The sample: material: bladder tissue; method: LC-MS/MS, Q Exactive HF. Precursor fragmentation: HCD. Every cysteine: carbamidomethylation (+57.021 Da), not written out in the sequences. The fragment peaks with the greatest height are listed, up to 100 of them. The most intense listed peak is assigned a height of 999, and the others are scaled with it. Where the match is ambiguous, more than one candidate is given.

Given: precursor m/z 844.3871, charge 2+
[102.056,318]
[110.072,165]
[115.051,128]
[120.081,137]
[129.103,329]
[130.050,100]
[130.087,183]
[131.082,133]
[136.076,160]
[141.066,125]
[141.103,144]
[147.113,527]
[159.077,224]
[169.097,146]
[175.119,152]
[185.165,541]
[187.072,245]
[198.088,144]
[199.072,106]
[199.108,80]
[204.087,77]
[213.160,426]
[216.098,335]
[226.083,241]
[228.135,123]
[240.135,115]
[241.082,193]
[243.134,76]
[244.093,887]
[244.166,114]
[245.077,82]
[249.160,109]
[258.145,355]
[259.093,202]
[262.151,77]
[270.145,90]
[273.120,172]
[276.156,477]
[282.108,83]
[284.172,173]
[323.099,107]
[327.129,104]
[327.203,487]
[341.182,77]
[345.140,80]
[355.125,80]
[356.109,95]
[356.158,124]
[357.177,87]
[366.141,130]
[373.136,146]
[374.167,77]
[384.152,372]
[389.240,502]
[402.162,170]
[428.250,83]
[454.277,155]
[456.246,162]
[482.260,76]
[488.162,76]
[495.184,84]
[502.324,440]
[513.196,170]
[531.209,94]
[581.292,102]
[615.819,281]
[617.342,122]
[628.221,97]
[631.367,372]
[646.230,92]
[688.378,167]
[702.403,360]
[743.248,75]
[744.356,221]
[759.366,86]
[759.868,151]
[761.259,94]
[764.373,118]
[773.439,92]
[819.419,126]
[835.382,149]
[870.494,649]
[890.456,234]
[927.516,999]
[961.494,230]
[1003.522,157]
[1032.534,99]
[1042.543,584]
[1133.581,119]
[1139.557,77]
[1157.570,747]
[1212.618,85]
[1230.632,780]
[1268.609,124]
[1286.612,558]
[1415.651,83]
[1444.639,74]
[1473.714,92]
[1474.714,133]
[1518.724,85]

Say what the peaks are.
147.113 = y1 | 276.156 = y2 | 389.240 = y3 | 502.324 = y4 | 631.367 = y5 | 702.403 = y6 | 773.439 = y7 | 870.494 = y8 | 927.516 = y9 | 1042.543 = y10 | 1157.570 = y11 | 1286.612 = y12 | 1415.651 = y13 | 159.077 = b2 | 216.098 = b3 | 273.120 = b4 | 402.162 = b5 | 531.209 = b6 | 646.230 = b7 | 761.259 = b8 | 129.103 = y1-H2O | 130.087 = y1-NH3 | 258.145 = y2-H2O | 1139.557 = y11-H2O | 1268.609 = y12-H2O | 141.066 = b2-H2O | 198.088 = b3-H2O | 384.152 = b5-H2O | 513.196 = b6-H2O | 628.221 = b7-H2O | 743.248 = b8-H2O | 131.082 = a2 | 374.167 = a5 | 835.382 = prec-H2O^2+ | 115.051 = int. GG | 141.103 = int. PA-CO | 169.097 = int. PA | 187.072 = int. GE | 226.083 = int. GGE-H2O | 240.135 = int. PAA | 241.082 = int. EE-H2O | 243.134 = int. EL | 244.093 = int. GGE | 245.077 = int. ED | 259.093 = int. EE | 345.140 = int. TGGE | 373.136 = int. GGEE | 482.260 = int. PAAEL | 102.056 = immonium E

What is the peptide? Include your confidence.
  GTGGEEDDGPAAELLEK	secure
Likely interfering peptide: VINEPTAAAMAYGLHK, charge 2, m/z 843.44; its peaks: 213.160 = b2 | 284.172 = y2 | 327.203 = b3 | 454.277 = y4 | 456.246 = b4 | 617.342 = y5 | 688.378 = y6 | 819.419 = y7 | 890.456 = y8 | 961.494 = y9 | 1032.534 = y10 | 1133.581 = y11 | 1230.632 = y12 | 1473.714 = y14